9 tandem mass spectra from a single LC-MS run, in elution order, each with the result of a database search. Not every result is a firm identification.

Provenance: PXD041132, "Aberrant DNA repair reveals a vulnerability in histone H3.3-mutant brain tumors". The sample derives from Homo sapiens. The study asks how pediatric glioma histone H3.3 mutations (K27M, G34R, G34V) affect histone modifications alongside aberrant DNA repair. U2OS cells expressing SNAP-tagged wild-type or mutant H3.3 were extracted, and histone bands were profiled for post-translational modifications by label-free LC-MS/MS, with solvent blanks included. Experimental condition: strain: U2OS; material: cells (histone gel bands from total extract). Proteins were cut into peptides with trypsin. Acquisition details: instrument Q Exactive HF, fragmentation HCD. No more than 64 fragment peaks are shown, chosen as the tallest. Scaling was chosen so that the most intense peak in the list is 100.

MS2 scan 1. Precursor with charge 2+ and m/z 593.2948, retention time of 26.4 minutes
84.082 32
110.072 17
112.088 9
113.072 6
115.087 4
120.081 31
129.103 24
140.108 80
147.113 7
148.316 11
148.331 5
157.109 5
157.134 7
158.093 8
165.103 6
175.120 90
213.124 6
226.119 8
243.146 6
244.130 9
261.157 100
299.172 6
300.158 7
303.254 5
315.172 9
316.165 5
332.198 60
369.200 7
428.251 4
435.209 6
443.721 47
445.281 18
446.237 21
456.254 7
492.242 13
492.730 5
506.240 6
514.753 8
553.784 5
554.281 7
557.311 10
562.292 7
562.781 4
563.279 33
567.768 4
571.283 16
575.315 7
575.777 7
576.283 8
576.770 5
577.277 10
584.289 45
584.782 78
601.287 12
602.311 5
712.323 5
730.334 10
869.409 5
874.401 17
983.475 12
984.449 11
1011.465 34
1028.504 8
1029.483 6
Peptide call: K[Propionyl]DRETMGHR
ID confidence: 0.90
Mods: propionylation on K1
Error: +2.5 ppm
Explained intensity: 41%
What each peak is:
imm(H) 110.072
imm(R-NH3) 112.088
y1-H2O 157.109
a1 157.134
y1-NH3 158.093
y1 175.120
b2 300.158
y3 369.200
y7-NH3++ 435.209
y7++ 443.721
b3 456.254
b8++ 506.240
p-H2O++ 584.289
p-NH3++ 584.782
y5 601.287
y6-H2O 712.323
y6 730.334
y7-NH3 869.409
b7 874.401
a8 983.475
y8-NH3 984.449
b8 1011.465

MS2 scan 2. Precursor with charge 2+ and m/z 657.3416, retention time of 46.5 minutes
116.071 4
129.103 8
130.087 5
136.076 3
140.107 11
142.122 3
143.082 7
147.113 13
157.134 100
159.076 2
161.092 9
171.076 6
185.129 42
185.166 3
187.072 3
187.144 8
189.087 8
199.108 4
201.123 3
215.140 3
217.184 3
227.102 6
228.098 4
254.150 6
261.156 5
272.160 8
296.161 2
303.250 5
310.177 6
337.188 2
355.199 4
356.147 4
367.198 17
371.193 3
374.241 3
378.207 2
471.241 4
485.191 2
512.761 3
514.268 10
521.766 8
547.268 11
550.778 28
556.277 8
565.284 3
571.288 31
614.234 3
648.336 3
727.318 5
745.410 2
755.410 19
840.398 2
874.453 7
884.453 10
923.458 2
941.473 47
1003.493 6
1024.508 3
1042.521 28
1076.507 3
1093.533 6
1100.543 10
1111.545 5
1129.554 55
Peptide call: ALSTGEK[Propionyl]GFGYK
ID confidence: 0.90
Mods: propionylation on K7
Error: +1.8 ppm
Explained intensity: 75%
Species: Homo sapiens
What each peak is:
y1-H2O 129.103
y1-NH3 130.087
imm(Y) 136.076
y1 147.113
a2 157.134
int TG 159.076
int ST-CO 161.092
int ST-H2O 171.076
b2 185.129
int GE 187.072
int ST 189.087
int LS 201.123
b3-H2O 254.150
b3 272.160
y2 310.177
b4-H2O 355.199
y3 367.198
int GEK[Propionyl] 371.193
y6++ 378.207
y8++ 471.241
y9-H2O++ 512.761
y4 514.268
y9++ 521.766
y10-H2O++ 556.277
y10++ 565.284
y5 571.288
p-H2O++ 648.336
y6 755.410
y7 884.453
y8-H2O 923.458
y8 941.473
y9-H2O 1024.508
y9 1042.521
y10-H2O 1111.545
y10 1129.554

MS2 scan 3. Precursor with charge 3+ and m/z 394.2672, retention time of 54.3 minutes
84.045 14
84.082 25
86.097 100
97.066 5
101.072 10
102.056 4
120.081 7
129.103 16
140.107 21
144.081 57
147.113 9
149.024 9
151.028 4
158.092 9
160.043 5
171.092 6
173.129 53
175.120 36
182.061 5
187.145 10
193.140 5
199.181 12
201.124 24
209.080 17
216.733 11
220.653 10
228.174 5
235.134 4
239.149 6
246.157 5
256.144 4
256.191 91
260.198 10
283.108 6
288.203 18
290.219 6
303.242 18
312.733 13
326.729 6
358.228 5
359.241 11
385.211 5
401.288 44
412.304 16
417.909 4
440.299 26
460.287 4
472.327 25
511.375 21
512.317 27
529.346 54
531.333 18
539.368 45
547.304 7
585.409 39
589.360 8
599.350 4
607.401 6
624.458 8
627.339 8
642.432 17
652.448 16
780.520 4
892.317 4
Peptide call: VRK[Propionyl]VLQLLR
ID confidence: 0.90
Mods: propionylation on K3
Error: -1.5 ppm
Explained intensity: 44%
Species: Homo sapiens
What each peak is:
imm(Q-NH3) 84.045
imm(L/I) 86.097
imm(Q) 101.072
y1-NH3 158.092
y1 175.120
b3++ 220.653
b2-NH3 239.149
y2 288.203
b5++ 326.729
y3 401.288
a3 412.304
b3 440.299
a4 511.375
y4-NH3 512.317
y4 529.346
b4 539.368
a5 624.458
y5 642.432
b5 652.448
b6 780.520

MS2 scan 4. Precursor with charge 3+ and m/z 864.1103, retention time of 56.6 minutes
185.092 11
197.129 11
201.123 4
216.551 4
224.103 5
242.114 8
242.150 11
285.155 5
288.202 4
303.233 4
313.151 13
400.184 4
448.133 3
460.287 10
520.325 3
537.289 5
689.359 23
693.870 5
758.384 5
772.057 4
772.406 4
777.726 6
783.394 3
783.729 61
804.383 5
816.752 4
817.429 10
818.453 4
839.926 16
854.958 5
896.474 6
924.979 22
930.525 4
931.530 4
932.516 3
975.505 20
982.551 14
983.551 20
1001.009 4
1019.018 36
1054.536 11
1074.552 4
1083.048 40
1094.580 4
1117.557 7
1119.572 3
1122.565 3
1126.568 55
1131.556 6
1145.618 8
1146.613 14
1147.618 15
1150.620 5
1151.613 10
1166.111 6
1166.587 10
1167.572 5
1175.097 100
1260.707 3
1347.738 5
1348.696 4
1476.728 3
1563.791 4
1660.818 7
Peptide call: AAVPSGASTGIYEALELRDNDK[Propionyl]TR
ID confidence: 0.85
Mods: propionylation on K22
Error: +2.2 ppm
Explained intensity: 71%
Species: Homo sapiens
What each peak is:
int PS 185.092
int VP 197.129
int PSG-H2O 224.103
int PSG 242.114
b3 242.150
int PSGA 313.151
int PSGAS 400.184
y3 460.287
y8++ 537.289
y5 689.359
y11++ 693.870
y12++ 758.384
y21+++ 783.729
y6 804.383
y22+++ 816.752
y13++ 839.926
y14++ 896.474
y15++ 924.979
y16++ 975.505
y17++ 1019.018
y18++ 1054.536
y19-NH3++ 1074.552
y19++ 1083.048
y20-H2O++ 1117.557
y20++ 1126.568
y21-NH3++ 1166.587
y21++ 1175.097
y13-H2O 1660.818

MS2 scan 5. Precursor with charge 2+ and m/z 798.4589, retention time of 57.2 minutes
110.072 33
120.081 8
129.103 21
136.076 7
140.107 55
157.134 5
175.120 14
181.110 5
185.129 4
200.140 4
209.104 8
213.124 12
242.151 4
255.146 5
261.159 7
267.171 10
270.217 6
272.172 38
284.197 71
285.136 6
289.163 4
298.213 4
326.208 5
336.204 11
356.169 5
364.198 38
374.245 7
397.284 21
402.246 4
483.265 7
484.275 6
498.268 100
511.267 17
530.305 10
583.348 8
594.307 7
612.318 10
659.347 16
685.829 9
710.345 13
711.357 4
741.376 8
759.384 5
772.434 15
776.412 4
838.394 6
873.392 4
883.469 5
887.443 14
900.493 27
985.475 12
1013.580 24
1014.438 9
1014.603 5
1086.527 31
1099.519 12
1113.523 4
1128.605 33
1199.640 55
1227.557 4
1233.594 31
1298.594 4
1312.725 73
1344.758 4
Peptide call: VK[Propionyl]LADIQIEQLNR
ID confidence: 0.90
Mods: propionylation on K2
Error: -0.6 ppm
Explained intensity: 39%
Species: Homo sapiens
What each peak is:
y1 175.120
b2-NH3 267.171
b2 284.197
y2 289.163
b3 397.284
y3 402.246
int K[Propionyl]LAD 484.275
y4 530.305
b5 583.348
y5 659.347
y6 772.434
y7-NH3 883.469
y7 900.493
y8 1013.580
y9 1128.605
y10 1199.640
y11 1312.725

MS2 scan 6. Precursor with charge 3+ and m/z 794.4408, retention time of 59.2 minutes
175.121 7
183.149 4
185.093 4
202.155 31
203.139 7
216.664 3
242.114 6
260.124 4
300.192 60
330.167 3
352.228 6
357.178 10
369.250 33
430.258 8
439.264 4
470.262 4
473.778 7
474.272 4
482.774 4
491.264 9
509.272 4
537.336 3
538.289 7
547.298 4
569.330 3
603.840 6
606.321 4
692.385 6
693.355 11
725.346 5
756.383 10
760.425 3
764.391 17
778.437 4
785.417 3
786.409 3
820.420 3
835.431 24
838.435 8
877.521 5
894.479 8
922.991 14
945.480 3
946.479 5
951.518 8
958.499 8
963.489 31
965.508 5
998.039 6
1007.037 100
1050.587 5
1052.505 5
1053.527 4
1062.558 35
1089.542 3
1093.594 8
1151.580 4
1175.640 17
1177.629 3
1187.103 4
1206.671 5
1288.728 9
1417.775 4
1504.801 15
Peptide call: [Propionyl]-KK[Propionyl]PAGPSVSELIVQAASSSKER
ID confidence: 0.60
Close rivals: K[Propionyl]K[Propionyl]PAGPSVSELIVQAASSSKER 0.30
Positional isomers that this scan does not fully resolve.
Species: Homo sapiens
What each peak is (best match):
y1 175.121
int PS 185.093
int GPS 242.114
int SEL 330.167
b2-NH3 352.228
b2 369.250
b8-H2O++ 430.258
b8++ 439.264
b9-H2O++ 473.778
b9++ 482.774
int PAGPSV 509.272
b4 537.336
b10-H2O++ 538.289
b10++ 547.298
b11++ 603.840
y5 606.321
y6 693.355
y7 764.391
b7 778.437
y8 835.431
b8 877.521
y17++ 894.479
y18++ 922.991
y9-H2O 945.480
y19++ 958.499
y9 963.489
y20-H2O++ 998.039
y20++ 1007.037
y10 1062.558
b10 1093.594
y11 1175.640
b11 1206.671
y12 1288.728
y13 1417.775
y14 1504.801

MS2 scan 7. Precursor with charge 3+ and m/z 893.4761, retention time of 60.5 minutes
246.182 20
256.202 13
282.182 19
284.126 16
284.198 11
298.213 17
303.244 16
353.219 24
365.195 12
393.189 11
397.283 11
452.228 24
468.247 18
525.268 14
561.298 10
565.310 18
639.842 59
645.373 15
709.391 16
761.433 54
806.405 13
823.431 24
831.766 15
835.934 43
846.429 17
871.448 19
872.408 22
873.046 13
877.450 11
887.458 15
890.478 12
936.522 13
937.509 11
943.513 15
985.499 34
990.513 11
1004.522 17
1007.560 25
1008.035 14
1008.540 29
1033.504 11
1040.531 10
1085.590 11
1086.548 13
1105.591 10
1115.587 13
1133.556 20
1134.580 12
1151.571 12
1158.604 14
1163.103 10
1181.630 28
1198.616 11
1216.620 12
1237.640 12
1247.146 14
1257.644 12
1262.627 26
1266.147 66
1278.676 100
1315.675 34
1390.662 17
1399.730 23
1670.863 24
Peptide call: K[Propionyl]PADLQNLAPGTHPPFITFNSEVK with an M+1 precursor
ID confidence: 0.50
Close rivals: [Propionyl]-KPADLQNLAPGTHPPFITFNSEVK with an M+1 precursor 0.25
Positional isomers that this scan does not fully resolve.
What each peak is (best match):
y2 246.182
b2 282.182
int PAD 284.126
b3 353.219
int PGTH 393.189
b4 468.247
int PADLQ 525.268
y11++ 639.842
b6 709.391
b7-NH3 806.405
b7 823.431
y23+++ 831.766
y15++ 835.934
y16++ 871.448
p-NH3+++ 887.458
b8 936.522
y8 937.509
b9 1007.560
y19-NH3++ 1040.531
y20++ 1105.591
y21++ 1163.103
y10 1181.630
y22++ 1198.616
b22++ 1216.620
y23++ 1247.146
b23-NH3++ 1257.644
b23++ 1266.147
y11 1278.676
b13 1399.730
y15 1670.863

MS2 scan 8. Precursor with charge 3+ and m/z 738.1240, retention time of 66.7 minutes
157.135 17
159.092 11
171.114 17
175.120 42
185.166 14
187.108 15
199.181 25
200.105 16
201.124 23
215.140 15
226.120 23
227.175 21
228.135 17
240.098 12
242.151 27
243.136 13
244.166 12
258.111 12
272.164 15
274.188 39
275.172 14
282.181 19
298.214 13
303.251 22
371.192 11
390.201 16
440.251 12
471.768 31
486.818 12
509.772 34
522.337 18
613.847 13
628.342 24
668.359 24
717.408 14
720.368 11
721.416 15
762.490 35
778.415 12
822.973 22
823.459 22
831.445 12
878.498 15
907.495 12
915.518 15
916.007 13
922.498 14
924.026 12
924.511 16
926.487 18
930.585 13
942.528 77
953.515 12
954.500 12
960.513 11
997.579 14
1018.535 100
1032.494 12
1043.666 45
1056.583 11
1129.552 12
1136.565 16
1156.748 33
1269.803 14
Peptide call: LLK[Propionyl]THLPLALLPQTLLDQK with an M+1 precursor
ID confidence: 0.90
Mods: propionylation on K3
Explained intensity: 32%
What each peak is:
a2 199.181
b2 227.175
y2 275.172
int PLA 282.181
int LAL 298.214
y3 390.201
int LPQT 440.251
y8++ 471.768
b8++ 486.818
b9++ 522.337
int PQTLLD 668.359
b6 762.490
y8-H2O 924.511
y8 942.528
b9 1043.666
b10 1156.748

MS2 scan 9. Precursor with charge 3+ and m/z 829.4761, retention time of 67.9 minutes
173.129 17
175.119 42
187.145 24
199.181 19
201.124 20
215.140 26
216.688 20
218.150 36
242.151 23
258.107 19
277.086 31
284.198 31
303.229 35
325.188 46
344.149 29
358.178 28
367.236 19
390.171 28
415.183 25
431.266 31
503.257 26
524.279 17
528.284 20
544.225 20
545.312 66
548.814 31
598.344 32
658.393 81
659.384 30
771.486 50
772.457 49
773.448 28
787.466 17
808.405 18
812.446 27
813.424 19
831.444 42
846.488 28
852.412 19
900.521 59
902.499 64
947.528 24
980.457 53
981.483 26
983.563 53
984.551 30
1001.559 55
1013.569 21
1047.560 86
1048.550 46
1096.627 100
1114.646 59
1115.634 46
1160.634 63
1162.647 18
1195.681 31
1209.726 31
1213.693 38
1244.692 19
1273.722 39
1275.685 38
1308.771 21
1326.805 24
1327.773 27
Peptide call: IGLFGGAGVGK[Propionyl]TVLIM[Oxidation]ELINNVAK
ID confidence: 0.90
Mods: propionylation on K11 and oxidation on M16
Error: +3.5 ppm
Explained intensity: 48%
Species: Homo sapiens
What each peak is:
y2-NH3 201.124
y2 218.150
int GK[Propionyl] 242.151
int M[Oxidation]E 277.086
b3 284.198
int IM[Oxidation]E 390.171
b4 431.266
int LIM[Oxidation]E 503.257
y9++ 524.279
y5-NH3 528.284
b6 545.312
b12-H2O++ 548.814
b7-H2O 598.344
y6 658.393
y7 771.486
y8 900.521
b11 1013.569
y9 1047.560
b12-H2O 1096.627
b12 1114.646
y10 1160.634
b13-H2O 1195.681
y11-CH4SO 1209.726
b13 1213.693
y11 1273.722
b14-H2O 1308.771